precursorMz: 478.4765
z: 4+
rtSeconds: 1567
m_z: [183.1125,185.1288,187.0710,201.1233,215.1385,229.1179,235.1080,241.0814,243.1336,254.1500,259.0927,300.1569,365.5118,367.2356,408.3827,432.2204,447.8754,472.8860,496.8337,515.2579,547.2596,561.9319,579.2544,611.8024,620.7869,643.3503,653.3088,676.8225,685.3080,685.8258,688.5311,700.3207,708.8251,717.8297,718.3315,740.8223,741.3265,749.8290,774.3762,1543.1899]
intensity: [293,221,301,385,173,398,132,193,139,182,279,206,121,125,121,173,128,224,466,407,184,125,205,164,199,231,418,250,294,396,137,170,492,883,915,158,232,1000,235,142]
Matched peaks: 432.2204 (y3) | 579.2544 (y4) | 620.7869 (y9(2+)) | 685.3080 (y10(2+)) | 749.8290 (y11(2+)) | 229.1179 (b2) | 300.1569 (b3) | 515.2579 (y4-64) | 643.3503 (y5-64) | 547.2596 (y8-18(2+)) | 717.8297 (y11-64(2+)) | 740.8223 (y11-18(2+)) | 653.3088 (b6-18) | 201.1233 (a2) | 718.3315 (y11-64(2+)+i) | 741.3265 (y11-18(2+)+i)
Shortlist:
#1 LDAIEEEEM[+15.9949]KKM[+15.9949]QER [very strong]
PTMs: oxidation on M9 and oxidation on M12
Molecular formula: C77H131N21O31S2
Theoretical neutral mass: 1909.8761 Da
Intensity explained: 55%
Cleavages seen: 7 of 14
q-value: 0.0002
Order not fixed by the main ion series: L1-D2, E7-K11, Q13-R15

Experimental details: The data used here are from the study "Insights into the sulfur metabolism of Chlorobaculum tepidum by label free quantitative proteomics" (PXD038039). Sample source (organism): Chlorobaculum tepidum TLS. The sample: material: extracellular sulfur globules; time: 20 hours post incubation. Digested with trypsin. The fragmentation method was HCD.